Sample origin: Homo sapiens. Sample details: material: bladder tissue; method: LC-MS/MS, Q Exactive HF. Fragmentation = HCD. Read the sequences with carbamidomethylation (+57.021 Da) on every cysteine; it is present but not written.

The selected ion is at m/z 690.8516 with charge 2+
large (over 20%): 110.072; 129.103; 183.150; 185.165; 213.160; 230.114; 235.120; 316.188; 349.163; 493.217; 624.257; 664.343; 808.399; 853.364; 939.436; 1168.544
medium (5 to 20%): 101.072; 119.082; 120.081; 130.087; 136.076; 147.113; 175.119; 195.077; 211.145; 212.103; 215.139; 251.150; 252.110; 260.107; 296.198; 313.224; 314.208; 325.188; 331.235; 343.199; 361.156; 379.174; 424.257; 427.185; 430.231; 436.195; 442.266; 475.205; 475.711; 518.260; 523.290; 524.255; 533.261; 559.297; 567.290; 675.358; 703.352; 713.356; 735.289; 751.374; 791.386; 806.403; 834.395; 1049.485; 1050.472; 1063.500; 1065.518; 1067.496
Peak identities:
* 316.188 = y3 +PIS
* 430.231 = y4 +N
* 567.290 = y5 +H
* 664.343 = y6 +P
* 751.374 = y7 +S
* 808.399 = y8 +G
* 939.436 = y9 +M
* 1067.496 = y10 +Q
* 1168.544 = y11 +T
* 213.160 = b2 +VL
* 314.208 = b3 +T
* 442.266 = b4 +Q
* 1065.518 = b10
* 533.261 = b10++
* 1049.485 = y10-H2O
* 1050.472 = y10-NH3
* 296.198 = b3-H2O
* 424.257 = b4-H2O
* 524.255 = b10-H2O++
* 185.165 = a2
* 183.150 = int PI-CO
* 211.145 = int PI
* 212.103 = int NP
* 215.139 = int LT
* 230.114 = int TQ
* 235.120 = int PH
* 252.110 = int HN
* 260.107 = int QM
* 325.188 = int NPI
* 343.199 = int LTQ
* 349.163 = int PHN
* 361.156 = int TQM
* 379.174 = int GSPH
* 436.195 = int SPHN
* 559.297 = int PHNPI
* 101.072 = immonium Q
* 110.072 = immonium H
Best candidate: VLTQMGSPHNPIS
How sure: 99%
Modified residues: none; Chemical formula: C59H97N17O19S; Error: +1.4 ppm; Observed mass: 1379.689 Da; Order not shown by the fragments: V1-L2, P11-S13